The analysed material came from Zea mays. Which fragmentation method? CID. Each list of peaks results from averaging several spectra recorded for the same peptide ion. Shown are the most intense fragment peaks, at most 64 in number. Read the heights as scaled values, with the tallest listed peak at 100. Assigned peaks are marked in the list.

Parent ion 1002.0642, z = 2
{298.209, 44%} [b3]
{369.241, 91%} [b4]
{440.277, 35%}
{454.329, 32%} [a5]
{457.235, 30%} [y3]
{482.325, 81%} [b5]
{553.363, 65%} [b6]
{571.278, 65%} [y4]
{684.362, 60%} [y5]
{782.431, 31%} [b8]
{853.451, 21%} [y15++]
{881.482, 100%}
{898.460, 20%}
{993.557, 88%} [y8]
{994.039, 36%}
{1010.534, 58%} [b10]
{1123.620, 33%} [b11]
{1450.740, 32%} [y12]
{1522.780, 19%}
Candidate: LLAAIANDDILPVLNYFK, secure
Mods: none
Molecular formula: C95H151N21O26
Monoisotopic mass: 2002.1139 Da
Order not shown by the fragments: L1-A3, N7-D8, D9-I10, P12-V13, Y16-K18